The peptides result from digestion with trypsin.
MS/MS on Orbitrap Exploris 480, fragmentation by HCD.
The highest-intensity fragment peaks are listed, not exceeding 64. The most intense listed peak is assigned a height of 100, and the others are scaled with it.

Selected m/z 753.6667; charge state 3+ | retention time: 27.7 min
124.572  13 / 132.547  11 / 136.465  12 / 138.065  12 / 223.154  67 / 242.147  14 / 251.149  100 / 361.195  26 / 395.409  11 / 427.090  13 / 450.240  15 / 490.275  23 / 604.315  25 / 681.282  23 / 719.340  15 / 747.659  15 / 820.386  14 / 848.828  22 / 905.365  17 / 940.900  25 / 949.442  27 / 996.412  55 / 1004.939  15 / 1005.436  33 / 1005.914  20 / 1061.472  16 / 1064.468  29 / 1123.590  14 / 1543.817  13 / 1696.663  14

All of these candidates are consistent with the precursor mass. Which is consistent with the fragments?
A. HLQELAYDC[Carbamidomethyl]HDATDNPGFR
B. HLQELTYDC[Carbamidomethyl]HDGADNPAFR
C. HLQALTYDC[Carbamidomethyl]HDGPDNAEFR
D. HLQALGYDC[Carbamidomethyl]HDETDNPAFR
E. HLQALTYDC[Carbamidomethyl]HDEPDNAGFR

It is D, HLQALGYDC[Carbamidomethyl]HDETDNPAFR. Matched b and y ions stand at 4 for A, 7 for B, 8 for C, 15 for D and 8 for E.

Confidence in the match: 0.99
Peak annotations:
ion	m/z
y4+	490.275
y5+	604.315
y6+	719.340
y7+	820.386
y8+	949.442
y9+	1064.468
y11++	681.282
y14+	1696.663
y14++	848.828
y15++	905.365
y16++	940.900
y17++	1004.939
y18++	1061.472
b2+	251.149
b4+	450.240
y17-NH3++	996.412
b3-H2O+	361.195
a2+	223.154
precursor-H2O+++	747.659
internal LQ	242.147
y17++ iso1	1005.436